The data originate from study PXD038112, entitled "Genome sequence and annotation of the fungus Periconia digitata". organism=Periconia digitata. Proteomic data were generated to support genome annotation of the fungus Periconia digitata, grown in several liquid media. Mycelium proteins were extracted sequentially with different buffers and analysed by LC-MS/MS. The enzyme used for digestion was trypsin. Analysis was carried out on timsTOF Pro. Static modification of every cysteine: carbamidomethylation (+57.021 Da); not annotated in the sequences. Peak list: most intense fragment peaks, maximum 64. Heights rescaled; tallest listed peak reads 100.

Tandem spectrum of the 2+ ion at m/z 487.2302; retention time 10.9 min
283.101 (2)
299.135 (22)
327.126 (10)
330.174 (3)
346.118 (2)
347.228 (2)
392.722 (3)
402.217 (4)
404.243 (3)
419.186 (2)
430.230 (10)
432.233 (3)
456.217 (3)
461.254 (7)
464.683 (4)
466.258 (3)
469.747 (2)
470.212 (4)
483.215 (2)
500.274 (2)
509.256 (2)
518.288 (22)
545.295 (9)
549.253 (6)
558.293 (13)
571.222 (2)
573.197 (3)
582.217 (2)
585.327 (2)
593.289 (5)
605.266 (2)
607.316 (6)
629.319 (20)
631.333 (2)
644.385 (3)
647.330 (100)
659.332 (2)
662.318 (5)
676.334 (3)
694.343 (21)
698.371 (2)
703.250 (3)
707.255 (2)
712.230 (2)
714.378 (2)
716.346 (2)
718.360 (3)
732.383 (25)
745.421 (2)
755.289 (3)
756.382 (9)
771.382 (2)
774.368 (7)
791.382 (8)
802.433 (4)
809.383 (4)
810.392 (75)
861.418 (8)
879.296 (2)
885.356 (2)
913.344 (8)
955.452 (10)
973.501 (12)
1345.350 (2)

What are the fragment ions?
647.330: y(7), 810.392: y(8), 299.135: a(2), 518.288: y(6), 629.319: y(7)-H2O, 404.243: y(4), 347.228: y(3), 500.274: y(6)-H2O

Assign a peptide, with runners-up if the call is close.
YYEGGGLSK
P(correct): 99%

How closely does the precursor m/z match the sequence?
m/z (calc) = 487.2349; error = -9.7 ppm.